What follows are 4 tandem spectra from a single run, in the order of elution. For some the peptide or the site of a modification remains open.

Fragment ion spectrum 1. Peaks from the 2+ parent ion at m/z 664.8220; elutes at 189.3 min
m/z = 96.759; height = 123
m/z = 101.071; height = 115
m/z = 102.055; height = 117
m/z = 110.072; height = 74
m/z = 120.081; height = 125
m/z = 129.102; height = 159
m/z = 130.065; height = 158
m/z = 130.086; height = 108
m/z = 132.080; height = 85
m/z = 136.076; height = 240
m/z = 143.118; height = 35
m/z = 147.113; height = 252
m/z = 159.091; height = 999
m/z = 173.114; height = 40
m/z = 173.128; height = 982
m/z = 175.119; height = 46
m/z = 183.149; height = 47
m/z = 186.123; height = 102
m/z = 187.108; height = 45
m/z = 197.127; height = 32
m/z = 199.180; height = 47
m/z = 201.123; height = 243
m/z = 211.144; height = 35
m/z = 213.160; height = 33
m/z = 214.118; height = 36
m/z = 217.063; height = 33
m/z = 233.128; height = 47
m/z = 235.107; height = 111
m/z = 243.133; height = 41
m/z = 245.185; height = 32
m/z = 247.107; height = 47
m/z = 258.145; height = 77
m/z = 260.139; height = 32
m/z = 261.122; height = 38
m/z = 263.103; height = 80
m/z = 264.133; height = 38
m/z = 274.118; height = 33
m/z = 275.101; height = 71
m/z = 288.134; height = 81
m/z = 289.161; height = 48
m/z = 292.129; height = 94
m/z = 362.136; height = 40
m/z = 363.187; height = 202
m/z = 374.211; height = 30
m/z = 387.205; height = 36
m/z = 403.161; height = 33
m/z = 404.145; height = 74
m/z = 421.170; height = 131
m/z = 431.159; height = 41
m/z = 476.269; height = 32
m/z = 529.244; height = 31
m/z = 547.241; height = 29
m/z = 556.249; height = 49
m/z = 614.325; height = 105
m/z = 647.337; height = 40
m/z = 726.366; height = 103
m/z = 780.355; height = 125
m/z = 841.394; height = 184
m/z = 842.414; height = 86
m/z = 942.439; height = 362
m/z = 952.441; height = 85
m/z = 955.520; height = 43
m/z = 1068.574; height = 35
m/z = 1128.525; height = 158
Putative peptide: SLWTDSYISEK
Assignment confidence: 0.75
Neutral mass: 1327.629 Da
Identified fragments:
m/z = 96.759; height = 123; id = none
m/z = 101.071; height = 115; id = none
m/z = 102.055; height = 117; id = imm(E)
m/z = 110.072; height = 74; id = none
m/z = 120.081; height = 125; id = none
m/z = 129.102; height = 159; id = y1-18
m/z = 130.065; height = 158; id = none
m/z = 130.086; height = 108; id = y1-17
m/z = 132.080; height = 85; id = none
m/z = 136.076; height = 240; id = imm(Y)
m/z = 143.118; height = 35; id = none
m/z = 147.113; height = 252; id = y1
m/z = 159.091; height = 999; id = imm(W)
m/z = 173.114; height = 40; id = none
m/z = 173.128; height = 982; id = a2
m/z = 175.119; height = 46; id = none
m/z = 183.149; height = 47; id = none
m/z = 186.123; height = 102; id = none
m/z = 187.108; height = 45; id = none
m/z = 197.127; height = 32; id = none
m/z = 199.180; height = 47; id = none
m/z = 201.123; height = 243; id = b2
m/z = 211.144; height = 35; id = none
m/z = 213.160; height = 33; id = none
m/z = 214.118; height = 36; id = none
m/z = 217.063; height = 33; id = none
m/z = 233.128; height = 47; id = none
m/z = 235.107; height = 111; id = none
m/z = 243.133; height = 41; id = none
m/z = 245.185; height = 32; id = none
m/z = 247.107; height = 47; id = none
m/z = 258.145; height = 77; id = y2-18
m/z = 260.139; height = 32; id = WT-28 internal
m/z = 261.122; height = 38; id = none
m/z = 263.103; height = 80; id = none
m/z = 264.133; height = 38; id = none
m/z = 274.118; height = 33; id = none
m/z = 275.101; height = 71; id = none
m/z = 288.134; height = 81; id = WT internal
m/z = 289.161; height = 48; id = none
m/z = 292.129; height = 94; id = none
m/z = 362.136; height = 40; id = none
m/z = 363.187; height = 202; id = y3
m/z = 374.211; height = 30; id = none
m/z = 387.205; height = 36; id = b3
m/z = 403.161; height = 33; id = WTD internal
m/z = 404.145; height = 74; id = none
m/z = 421.170; height = 131; id = none
m/z = 431.159; height = 41; id = none
m/z = 476.269; height = 32; id = y4
m/z = 529.244; height = 31; id = none
m/z = 547.241; height = 29; id = none
m/z = 556.249; height = 49; id = y9-17^2
m/z = 614.325; height = 105; id = none
m/z = 647.337; height = 40; id = none
m/z = 726.366; height = 103; id = y6
m/z = 780.355; height = 125; id = none
m/z = 841.394; height = 184; id = y7
m/z = 842.414; height = 86; id = none
m/z = 942.439; height = 362; id = y8
m/z = 952.441; height = 85; id = none
m/z = 955.520; height = 43; id = none
m/z = 1068.574; height = 35; id = none
m/z = 1128.525; height = 158; id = y9

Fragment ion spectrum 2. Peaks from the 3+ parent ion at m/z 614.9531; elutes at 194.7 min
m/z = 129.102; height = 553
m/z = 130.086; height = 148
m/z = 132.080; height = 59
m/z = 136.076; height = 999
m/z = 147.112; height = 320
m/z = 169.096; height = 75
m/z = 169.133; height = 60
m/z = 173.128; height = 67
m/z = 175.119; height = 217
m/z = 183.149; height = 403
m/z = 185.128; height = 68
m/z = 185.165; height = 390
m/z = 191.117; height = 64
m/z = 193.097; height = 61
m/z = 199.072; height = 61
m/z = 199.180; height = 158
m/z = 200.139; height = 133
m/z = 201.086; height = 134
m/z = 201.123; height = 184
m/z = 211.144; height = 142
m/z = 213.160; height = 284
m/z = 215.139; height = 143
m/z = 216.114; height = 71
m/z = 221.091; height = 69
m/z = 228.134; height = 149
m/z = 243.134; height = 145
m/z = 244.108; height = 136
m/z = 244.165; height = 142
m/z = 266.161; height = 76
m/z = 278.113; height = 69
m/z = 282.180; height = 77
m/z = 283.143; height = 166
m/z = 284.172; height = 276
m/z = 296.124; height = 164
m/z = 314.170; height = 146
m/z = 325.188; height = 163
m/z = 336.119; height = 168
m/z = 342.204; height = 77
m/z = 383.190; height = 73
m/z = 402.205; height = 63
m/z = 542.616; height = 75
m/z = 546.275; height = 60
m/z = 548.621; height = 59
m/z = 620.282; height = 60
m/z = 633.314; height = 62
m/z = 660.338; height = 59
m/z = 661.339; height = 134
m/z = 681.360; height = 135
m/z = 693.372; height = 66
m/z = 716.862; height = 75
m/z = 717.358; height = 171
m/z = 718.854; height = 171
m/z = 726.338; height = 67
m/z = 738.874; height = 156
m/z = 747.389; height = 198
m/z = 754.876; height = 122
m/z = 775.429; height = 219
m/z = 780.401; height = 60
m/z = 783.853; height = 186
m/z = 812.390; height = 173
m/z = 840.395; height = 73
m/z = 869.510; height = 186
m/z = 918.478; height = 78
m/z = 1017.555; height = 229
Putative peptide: YGDAN[Deamidated]GVQTIERDFEK
Assignment confidence: 0.75
Neutral mass: 1841.837 Da
Identified fragments:
m/z = 129.102; height = 553; id = y1-18
m/z = 130.086; height = 148; id = y1-17
m/z = 132.080; height = 59; id = none
m/z = 136.076; height = 999; id = imm(Y)
m/z = 147.112; height = 320; id = y1
m/z = 169.096; height = 75; id = none
m/z = 169.133; height = 60; id = none
m/z = 173.128; height = 67; id = none
m/z = 175.119; height = 217; id = none
m/z = 183.149; height = 403; id = none
m/z = 185.128; height = 68; id = none
m/z = 185.165; height = 390; id = none
m/z = 191.117; height = 64; id = none
m/z = 193.097; height = 61; id = a2
m/z = 199.072; height = 61; id = none
m/z = 199.180; height = 158; id = none
m/z = 200.139; height = 133; id = none
m/z = 201.086; height = 134; id = none
m/z = 201.123; height = 184; id = none
m/z = 211.144; height = 142; id = none
m/z = 213.160; height = 284; id = none
m/z = 215.139; height = 143; id = none
m/z = 216.114; height = 71; id = none
m/z = 221.091; height = 69; id = b2
m/z = 228.134; height = 149; id = none
m/z = 243.134; height = 145; id = none
m/z = 244.108; height = 136; id = none
m/z = 244.165; height = 142; id = none
m/z = 266.161; height = 76; id = none
m/z = 278.113; height = 69; id = none
m/z = 282.180; height = 77; id = none
m/z = 283.143; height = 166; id = none
m/z = 284.172; height = 276; id = none
m/z = 296.124; height = 164; id = none
m/z = 314.170; height = 146; id = none
m/z = 325.188; height = 163; id = none
m/z = 336.119; height = 168; id = b3
m/z = 342.204; height = 77; id = none
m/z = 383.190; height = 73; id = none
m/z = 402.205; height = 63; id = none
m/z = 542.616; height = 75; id = none
m/z = 546.275; height = 60; id = none
m/z = 548.621; height = 59; id = none
m/z = 620.282; height = 60; id = none
m/z = 633.314; height = 62; id = none
m/z = 660.338; height = 59; id = none
m/z = 661.339; height = 134; id = y11^2
m/z = 681.360; height = 135; id = none
m/z = 693.372; height = 66; id = none
m/z = 716.862; height = 75; id = none
m/z = 717.358; height = 171; id = none
m/z = 718.854; height = 171; id = y12^2
m/z = 726.338; height = 67; id = none
m/z = 738.874; height = 156; id = none
m/z = 747.389; height = 198; id = none
m/z = 754.876; height = 122; id = none
m/z = 775.429; height = 219; id = none
m/z = 780.401; height = 60; id = none
m/z = 783.853; height = 186; id = none
m/z = 812.390; height = 173; id = none
m/z = 840.395; height = 73; id = y15^2
m/z = 869.510; height = 186; id = none
m/z = 918.478; height = 78; id = none
m/z = 1017.555; height = 229; id = none

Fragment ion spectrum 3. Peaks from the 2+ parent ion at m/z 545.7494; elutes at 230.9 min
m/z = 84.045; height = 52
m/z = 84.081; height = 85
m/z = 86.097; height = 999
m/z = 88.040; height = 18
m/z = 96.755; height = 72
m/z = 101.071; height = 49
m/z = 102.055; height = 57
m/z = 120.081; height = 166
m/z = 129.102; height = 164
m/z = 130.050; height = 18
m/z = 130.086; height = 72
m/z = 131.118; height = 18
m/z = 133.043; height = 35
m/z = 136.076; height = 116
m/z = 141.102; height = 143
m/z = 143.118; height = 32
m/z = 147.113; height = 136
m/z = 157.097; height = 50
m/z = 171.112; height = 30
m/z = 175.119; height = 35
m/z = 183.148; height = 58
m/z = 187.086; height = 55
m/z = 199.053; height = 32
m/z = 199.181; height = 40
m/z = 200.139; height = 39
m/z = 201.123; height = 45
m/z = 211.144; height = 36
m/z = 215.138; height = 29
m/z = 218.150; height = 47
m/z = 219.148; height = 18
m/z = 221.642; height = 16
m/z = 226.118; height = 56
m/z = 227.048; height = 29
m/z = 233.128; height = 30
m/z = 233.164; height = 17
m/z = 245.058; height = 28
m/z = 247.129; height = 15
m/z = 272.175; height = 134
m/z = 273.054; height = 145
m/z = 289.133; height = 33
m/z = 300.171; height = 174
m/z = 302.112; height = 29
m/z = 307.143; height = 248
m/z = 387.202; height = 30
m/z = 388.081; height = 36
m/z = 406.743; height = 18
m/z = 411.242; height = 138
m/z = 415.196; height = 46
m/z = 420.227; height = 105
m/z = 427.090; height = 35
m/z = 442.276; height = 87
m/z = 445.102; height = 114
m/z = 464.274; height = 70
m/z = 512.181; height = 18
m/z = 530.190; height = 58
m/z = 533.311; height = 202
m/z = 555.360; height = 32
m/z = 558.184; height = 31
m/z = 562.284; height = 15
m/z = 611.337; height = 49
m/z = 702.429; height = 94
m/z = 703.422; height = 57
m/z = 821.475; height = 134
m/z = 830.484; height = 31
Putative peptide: C[Pyro-carbamidomethyl]EDGILLC[Carbamidomethyl]K
Assignment confidence: 0.75
Neutral mass: 1089.484 Da
Identified fragments:
m/z = 84.045; height = 52; id = imm(E-18)
m/z = 84.081; height = 85; id = imm(K-17)
m/z = 86.097; height = 999; id = imm(L/I)
m/z = 88.040; height = 18; id = imm(D)
m/z = 96.755; height = 72; id = none
m/z = 101.071; height = 49; id = none
m/z = 102.055; height = 57; id = imm(E)
m/z = 120.081; height = 166; id = none
m/z = 129.102; height = 164; id = y1-18
m/z = 130.050; height = 18; id = none
m/z = 130.086; height = 72; id = y1-17
m/z = 131.118; height = 18; id = none
m/z = 133.043; height = 35; id = imm(C(cam))
m/z = 136.076; height = 116; id = none
m/z = 141.102; height = 143; id = none
m/z = 143.118; height = 32; id = GI-28 internal
m/z = 147.113; height = 136; id = y1
m/z = 157.097; height = 50; id = none
m/z = 171.112; height = 30; id = GI internal
m/z = 175.119; height = 35; id = none
m/z = 183.148; height = 58; id = none
m/z = 187.086; height = 55; id = none
m/z = 199.053; height = 32; id = none
m/z = 199.181; height = 40; id = none
m/z = 200.139; height = 39; id = none
m/z = 201.123; height = 45; id = none
m/z = 211.144; height = 36; id = none
m/z = 215.138; height = 29; id = none
m/z = 218.150; height = 47; id = none
m/z = 219.148; height = 18; id = none
m/z = 221.642; height = 16; id = none
m/z = 226.118; height = 56; id = none
m/z = 227.048; height = 29; id = none
m/z = 233.128; height = 30; id = none
m/z = 233.164; height = 17; id = none
m/z = 245.058; height = 28; id = a2
m/z = 247.129; height = 15; id = none
m/z = 272.175; height = 134; id = none
m/z = 273.054; height = 145; id = b2
m/z = 289.133; height = 33; id = y2-18
m/z = 300.171; height = 174; id = none
m/z = 302.112; height = 29; id = none
m/z = 307.143; height = 248; id = y2
m/z = 387.202; height = 30; id = none
m/z = 388.081; height = 36; id = b3
m/z = 406.743; height = 18; id = none
m/z = 411.242; height = 138; id = none
m/z = 415.196; height = 46; id = none
m/z = 420.227; height = 105; id = y3
m/z = 427.090; height = 35; id = b4-18
m/z = 442.276; height = 87; id = none
m/z = 445.102; height = 114; id = b4
m/z = 464.274; height = 70; id = none
m/z = 512.181; height = 18; id = none
m/z = 530.190; height = 58; id = a5
m/z = 533.311; height = 202; id = y4
m/z = 555.360; height = 32; id = none
m/z = 558.184; height = 31; id = b5
m/z = 562.284; height = 15; id = none
m/z = 611.337; height = 49; id = none
m/z = 702.429; height = 94; id = none
m/z = 703.422; height = 57; id = y6
m/z = 821.475; height = 134; id = none
m/z = 830.484; height = 31; id = none

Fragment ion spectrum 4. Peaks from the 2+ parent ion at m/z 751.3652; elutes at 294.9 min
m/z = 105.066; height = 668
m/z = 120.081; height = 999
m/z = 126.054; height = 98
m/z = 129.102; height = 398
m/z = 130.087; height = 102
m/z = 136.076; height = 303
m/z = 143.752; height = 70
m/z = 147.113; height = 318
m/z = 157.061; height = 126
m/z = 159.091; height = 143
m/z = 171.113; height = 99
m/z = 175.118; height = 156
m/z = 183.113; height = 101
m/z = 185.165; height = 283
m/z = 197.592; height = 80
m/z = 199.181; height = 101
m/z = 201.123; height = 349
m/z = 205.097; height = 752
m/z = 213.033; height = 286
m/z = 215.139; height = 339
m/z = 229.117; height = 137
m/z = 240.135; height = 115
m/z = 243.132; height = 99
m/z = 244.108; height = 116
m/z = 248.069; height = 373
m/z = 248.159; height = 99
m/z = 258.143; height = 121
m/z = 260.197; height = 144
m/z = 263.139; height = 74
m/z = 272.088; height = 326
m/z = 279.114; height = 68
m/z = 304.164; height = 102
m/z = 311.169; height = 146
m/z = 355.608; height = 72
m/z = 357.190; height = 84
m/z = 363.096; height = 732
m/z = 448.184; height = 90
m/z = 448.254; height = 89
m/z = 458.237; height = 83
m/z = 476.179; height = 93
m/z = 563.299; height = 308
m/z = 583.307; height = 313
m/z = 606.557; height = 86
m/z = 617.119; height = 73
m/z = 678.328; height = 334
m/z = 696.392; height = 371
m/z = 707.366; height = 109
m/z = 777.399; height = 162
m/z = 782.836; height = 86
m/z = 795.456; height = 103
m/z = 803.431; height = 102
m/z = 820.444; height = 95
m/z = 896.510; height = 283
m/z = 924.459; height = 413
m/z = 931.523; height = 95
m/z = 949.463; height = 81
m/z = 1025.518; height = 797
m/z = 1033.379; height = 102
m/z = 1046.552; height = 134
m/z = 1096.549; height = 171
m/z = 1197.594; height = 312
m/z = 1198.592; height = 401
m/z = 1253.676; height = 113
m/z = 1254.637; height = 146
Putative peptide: SC[Carbamidomethyl]DLETVLSTFTK selected as M+1
Assignment confidence: 0.99
Formula: C64H105N15O24S; Source protein: Protein transport protein Sec24C (TRIADDRAFT_29202, B3S4Q3); Neutral mass: 1500.716 Da (M+1 peak)
Identified fragments:
m/z = 105.066; height = 668; id = none
m/z = 120.081; height = 999; id = imm(F)
m/z = 126.054; height = 98; id = none
m/z = 129.102; height = 398; id = y1-18
m/z = 130.087; height = 102; id = y1-17
m/z = 136.076; height = 303; id = none
m/z = 143.752; height = 70; id = none
m/z = 147.113; height = 318; id = y1
m/z = 157.061; height = 126; id = none
m/z = 159.091; height = 143; id = none
m/z = 171.113; height = 99; id = none
m/z = 175.118; height = 156; id = none
m/z = 183.113; height = 101; id = none
m/z = 185.165; height = 283; id = none
m/z = 197.592; height = 80; id = none
m/z = 199.181; height = 101; id = none
m/z = 201.123; height = 349; id = none
m/z = 205.097; height = 752; id = none
m/z = 213.033; height = 286; id = none
m/z = 215.139; height = 339; id = none
m/z = 229.117; height = 137; id = none
m/z = 240.135; height = 115; id = none
m/z = 243.132; height = 99; id = none
m/z = 244.108; height = 116; id = none
m/z = 248.069; height = 373; id = b2
m/z = 248.159; height = 99; id = y2
m/z = 258.143; height = 121; id = none
m/z = 260.197; height = 144; id = none
m/z = 263.139; height = 74; id = none
m/z = 272.088; height = 326; id = none
m/z = 279.114; height = 68; id = none
m/z = 304.164; height = 102; id = none
m/z = 311.169; height = 146; id = none
m/z = 355.608; height = 72; id = none
m/z = 357.190; height = 84; id = none
m/z = 363.096; height = 732; id = b3
m/z = 448.184; height = 90; id = a4
m/z = 448.254; height = 89; id = none
m/z = 458.237; height = 83; id = none
m/z = 476.179; height = 93; id = b4
m/z = 563.299; height = 308; id = none
m/z = 583.307; height = 313; id = y5
m/z = 606.557; height = 86; id = none
m/z = 617.119; height = 73; id = none
m/z = 678.328; height = 334; id = none
m/z = 696.392; height = 371; id = y6
m/z = 707.366; height = 109; id = none
m/z = 777.399; height = 162; id = none
m/z = 782.836; height = 86; id = none
m/z = 795.456; height = 103; id = y7
m/z = 803.431; height = 102; id = none
m/z = 820.444; height = 95; id = none
m/z = 896.510; height = 283; id = y8
m/z = 924.459; height = 413; id = none
m/z = 931.523; height = 95; id = none
m/z = 949.463; height = 81; id = none
m/z = 1025.518; height = 797; id = none
m/z = 1033.379; height = 102; id = none
m/z = 1046.552; height = 134; id = none
m/z = 1096.549; height = 171; id = none
m/z = 1197.594; height = 312; id = none
m/z = 1198.592; height = 401; id = none
m/z = 1253.676; height = 113; id = none
m/z = 1254.637; height = 146; id = none

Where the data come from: The biological material was derived from Trichoplax sp. H2. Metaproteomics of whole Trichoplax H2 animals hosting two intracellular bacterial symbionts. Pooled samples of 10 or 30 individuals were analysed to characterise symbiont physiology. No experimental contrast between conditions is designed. Sample details: material: whole animals. The digest was prepared with trypsin. The spectra come from Q Exactive, and fragmentation was by HCD.